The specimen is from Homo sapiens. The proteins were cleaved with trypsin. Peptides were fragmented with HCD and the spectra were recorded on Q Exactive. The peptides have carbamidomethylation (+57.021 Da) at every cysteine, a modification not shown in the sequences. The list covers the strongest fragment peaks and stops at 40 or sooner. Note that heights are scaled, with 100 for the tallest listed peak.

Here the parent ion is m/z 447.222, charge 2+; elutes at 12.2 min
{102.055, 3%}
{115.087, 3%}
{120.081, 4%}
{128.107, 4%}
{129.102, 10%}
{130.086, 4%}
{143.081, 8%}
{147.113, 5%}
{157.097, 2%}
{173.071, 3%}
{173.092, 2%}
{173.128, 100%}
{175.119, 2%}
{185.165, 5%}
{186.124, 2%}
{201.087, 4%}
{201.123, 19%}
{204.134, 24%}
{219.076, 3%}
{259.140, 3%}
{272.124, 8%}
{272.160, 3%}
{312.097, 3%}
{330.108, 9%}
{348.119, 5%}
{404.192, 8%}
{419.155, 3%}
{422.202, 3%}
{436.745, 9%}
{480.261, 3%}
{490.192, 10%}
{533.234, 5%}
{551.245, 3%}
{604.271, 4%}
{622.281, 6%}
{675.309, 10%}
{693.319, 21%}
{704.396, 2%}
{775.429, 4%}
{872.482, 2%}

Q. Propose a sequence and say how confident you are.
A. SLAAQM(ox)EK (prob. 95%)

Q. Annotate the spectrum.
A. imm(E) at 102.055, int AA-CO at 115.087, y1-H2O at 129.102, y1-NH3 at 130.086, int AA at 143.081, y1 at 147.113, a2 at 173.128, b2 at 201.123, b3 at 272.160, y4-H2O at 533.234, y4 at 551.245, y5-H2O at 604.271, y5 at 622.281, y6-H2O at 675.309, y6 at 693.319

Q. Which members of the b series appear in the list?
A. b2 and b3.

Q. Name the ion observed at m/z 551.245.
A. m/z 551.245 corresponds to y4, i.e. the last 4 residues (QMEK), charge 1+.

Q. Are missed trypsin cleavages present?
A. It has none.